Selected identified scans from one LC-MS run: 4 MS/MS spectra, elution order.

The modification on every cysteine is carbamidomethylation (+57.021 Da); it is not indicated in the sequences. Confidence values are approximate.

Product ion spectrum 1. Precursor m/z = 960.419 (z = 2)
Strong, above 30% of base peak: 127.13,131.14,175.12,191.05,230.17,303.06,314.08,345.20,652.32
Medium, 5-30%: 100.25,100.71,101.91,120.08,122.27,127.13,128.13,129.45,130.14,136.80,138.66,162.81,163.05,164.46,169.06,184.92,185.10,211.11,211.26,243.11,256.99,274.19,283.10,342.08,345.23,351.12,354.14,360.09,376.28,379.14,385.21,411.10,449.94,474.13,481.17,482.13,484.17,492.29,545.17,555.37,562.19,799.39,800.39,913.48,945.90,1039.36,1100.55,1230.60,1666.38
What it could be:
1. [Carbamyl]-M[Oxidation]EGNAEESTLFCFAVR (99%)
Peaks accounted for:
Imm-F: 120.08
a1: 163.05
y1: 175.12
b1: 191.05
internal GNA: 243.11
y2: 274.19
y3: 345.23
internal CFA: 379.14
b4-17: 474.13
y4: 492.29
b5-17: 545.17
b5: 562.19
y5: 652.32
y6: 799.39
y9: 1100.55

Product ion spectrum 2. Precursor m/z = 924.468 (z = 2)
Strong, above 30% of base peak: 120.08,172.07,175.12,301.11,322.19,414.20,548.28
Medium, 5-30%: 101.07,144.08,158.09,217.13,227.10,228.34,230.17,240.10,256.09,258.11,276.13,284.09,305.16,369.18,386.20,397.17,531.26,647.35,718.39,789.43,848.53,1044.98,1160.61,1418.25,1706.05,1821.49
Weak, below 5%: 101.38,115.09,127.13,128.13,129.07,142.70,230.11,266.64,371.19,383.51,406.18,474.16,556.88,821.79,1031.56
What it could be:
1. [Carbamyl]-QEIFQEQLAAVPEFR (99%)
Peaks accounted for:
Imm-Q: 101.07
Imm-F: 120.08
a1: 144.08
y1-17: 158.09
b1: 172.07
y1: 175.12
internal PE: 227.10
internal QE-28: 230.11
internal QE-18: 240.10
internal QE: 258.11
internal FQ: 276.13
b2-17: 284.09
b2: 301.11
y2-17: 305.16
y2: 322.19
internal EQL: 371.19
a3: 386.20
b3-17: 397.17
b3: 414.20
y4-17: 531.26
y4: 548.28
y5: 647.35
y6: 718.39
y7: 789.43

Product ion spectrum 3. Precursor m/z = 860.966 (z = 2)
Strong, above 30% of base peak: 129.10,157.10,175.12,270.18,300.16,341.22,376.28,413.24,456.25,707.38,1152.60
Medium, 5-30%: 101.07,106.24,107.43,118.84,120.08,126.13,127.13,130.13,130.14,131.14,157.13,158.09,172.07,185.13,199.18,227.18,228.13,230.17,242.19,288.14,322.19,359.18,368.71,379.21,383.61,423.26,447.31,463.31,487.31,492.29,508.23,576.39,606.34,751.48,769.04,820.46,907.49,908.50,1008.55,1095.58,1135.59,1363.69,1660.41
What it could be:
1. [Carbamyl]-LIADLGSTSITNLGFR (99%)
Peaks accounted for:
Imm-F: 120.08
a1: 129.10
b1: 157.10
internal IA-28: 157.13
y1-17: 158.09
y1: 175.12
internal IA: 185.13
internal NL: 228.13
a2: 242.19
b2: 270.18
internal IAD: 300.16
y2: 322.19
b3: 341.22
y3: 379.21
internal IADL: 413.24
b4: 456.25
y4: 492.29
y5: 606.34
y6: 707.38
y7: 820.46
y8: 907.49
y8+i: 908.50
y9: 1008.55
y10: 1095.58
y11-17: 1135.59
y11: 1152.60
y13-17: 1363.69

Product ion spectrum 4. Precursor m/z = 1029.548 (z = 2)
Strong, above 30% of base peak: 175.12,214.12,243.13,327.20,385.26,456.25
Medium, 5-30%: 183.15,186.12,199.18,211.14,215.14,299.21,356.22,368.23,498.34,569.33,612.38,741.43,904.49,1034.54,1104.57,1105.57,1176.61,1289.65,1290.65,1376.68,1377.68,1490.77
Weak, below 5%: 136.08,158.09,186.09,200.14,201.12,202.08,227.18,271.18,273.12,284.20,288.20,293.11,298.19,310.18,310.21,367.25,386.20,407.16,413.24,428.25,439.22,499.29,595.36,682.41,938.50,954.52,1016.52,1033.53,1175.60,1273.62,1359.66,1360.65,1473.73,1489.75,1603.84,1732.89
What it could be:
1. [Carbamyl]-GLIEIISNAAEYENIPIR (99%)
Peaks accounted for:
Imm-Y: 136.08
y1-17: 158.09
y1: 175.12
internal IP-28: 183.15
internal NA: 186.09
a2: 186.12
internal LI-28: 199.18
internal IS: 201.12
internal SN: 202.08
internal IP: 211.14
b2: 214.12
internal IE-28: 215.14
internal LI: 227.18
internal IE: 243.13
y2-17: 271.18
internal SNA: 273.12
y2: 288.20
internal EY: 293.11
a3: 299.21
b3: 327.20
internal LIE: 356.22
y3-18: 367.25
y3-17: 368.23
y3: 385.26
internal ISNA: 386.20
internal YEN: 407.16
a4: 428.25
b4: 456.25
y4: 498.34
b5: 569.33
y5-17: 595.36
y5: 612.38
b6: 682.41
y6: 741.43
y7: 904.49
b9: 954.52
y8: 1033.53
y8+i: 1034.54
y9: 1104.57
y9+i: 1105.57
y10: 1175.60
y11: 1289.65
y11+i: 1290.65
y12-17: 1359.66
y12: 1376.68

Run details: The sample was prepared from Homo sapiens. FASP tryptic digestion, TMT-10plex labelling, pooled and separated by HiRIEF isoelectric focusing (IPG strips), fractions run on nano C18 LC with Q Exactive, HCD MS/MS top 5. For digestion, trypsin was used. Precursors were fragmented using HCD.